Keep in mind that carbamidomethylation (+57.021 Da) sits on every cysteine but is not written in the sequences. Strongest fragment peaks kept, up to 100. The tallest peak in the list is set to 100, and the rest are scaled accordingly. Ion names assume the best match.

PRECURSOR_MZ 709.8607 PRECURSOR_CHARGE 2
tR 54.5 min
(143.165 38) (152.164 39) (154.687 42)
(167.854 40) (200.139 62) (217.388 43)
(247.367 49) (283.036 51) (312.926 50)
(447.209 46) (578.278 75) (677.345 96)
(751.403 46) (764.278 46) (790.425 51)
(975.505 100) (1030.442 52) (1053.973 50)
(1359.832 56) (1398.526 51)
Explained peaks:
- y5, 578.278
- y6, 677.345
- y7, 790.425
- y9, 975.505
Proposed peptide: TDNLGQIVSTQDK
Match probability: 0.90
Mods: none
Chemical formula: C58H99N17O24
Calculated monoisotopic mass: 1417.7049 Da
Precursor mass error: +1.4 ppm
Explained intensity: 30%
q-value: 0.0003
Protein: dipeptidyl-peptidase IV (DPP9, A0A671VDL2)
Species: Sparus aurata
Observed mass: 1417.707 Da
Residues whose order the peaks leave open: T1-L4, G5-Q6, S9-K13

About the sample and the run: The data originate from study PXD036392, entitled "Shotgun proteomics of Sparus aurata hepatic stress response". The sample is from Sparus aurata. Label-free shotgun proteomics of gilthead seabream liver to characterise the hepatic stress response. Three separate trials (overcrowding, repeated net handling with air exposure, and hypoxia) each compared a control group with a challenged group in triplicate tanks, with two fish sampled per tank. Liver proteins extracted in urea/thiourea/CHAPS, cleaned up, SP3 digestion with Trypsin/LysC; 500 ng peptides on nanoLC (50 cm C18 EASY-Spray) coupled to Q Exactive, positive-mode DDA top-10 HCD, label-free. Conditions of this sample: material: liver; trial: hypoxia; time: 48 h. The enzyme used for digestion was trypsin. These spectra were measured on Q Exactive.